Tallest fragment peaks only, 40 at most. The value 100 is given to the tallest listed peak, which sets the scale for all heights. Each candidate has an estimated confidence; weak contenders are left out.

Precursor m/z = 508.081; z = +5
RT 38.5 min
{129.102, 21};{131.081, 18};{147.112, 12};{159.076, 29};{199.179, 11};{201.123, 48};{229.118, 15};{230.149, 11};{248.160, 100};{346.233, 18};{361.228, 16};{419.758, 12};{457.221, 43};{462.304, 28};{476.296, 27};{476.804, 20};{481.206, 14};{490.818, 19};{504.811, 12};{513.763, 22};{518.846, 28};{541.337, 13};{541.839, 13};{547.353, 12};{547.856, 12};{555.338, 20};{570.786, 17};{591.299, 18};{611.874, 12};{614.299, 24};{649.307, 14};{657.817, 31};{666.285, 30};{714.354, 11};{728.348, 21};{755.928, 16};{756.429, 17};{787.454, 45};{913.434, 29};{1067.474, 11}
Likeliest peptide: TGPTLRKELILSSNIGQHDLDTK
Estimated confidence: 99%
Mods: none | Calculated monoisotopic mass: 2535.3657 Da | Bonds covered: 11 of 22 | Protein: Translation initiation factor IF-3, mitochondrial (MTIF3, Q9H2K0) | Position in protein: 153-175 | Protein's organism: Homo sapiens | Neutral mass: 2535.369 Da | Order not fixed by the main ion series: T1-G2, P3-I10, G16-Q17, D19-D21
Annotation:
y1-H2O	129.102
a2	131.081
y1	147.112
b2	159.076
int. LS	201.123
int. DL	229.118
y2-H2O	230.149
y2	248.160
y8(2+)	457.221
int. HDLD	481.206
y9(2+)	513.763
b10(2+)	555.338
y10(2+)	570.786
y5	591.299
b11(2+)	611.874
y11(2+)	614.299
y12-NH3(2+)	649.307
y12(2+)	657.817
y13(2+)	714.354
y6	728.348
b14(2+)	755.928
b14(2+) 13C	756.429
y8	913.434

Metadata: Source species: Homo sapiens. Protein digestion was performed with trypsin. The peptide ions were fragmented by HCD.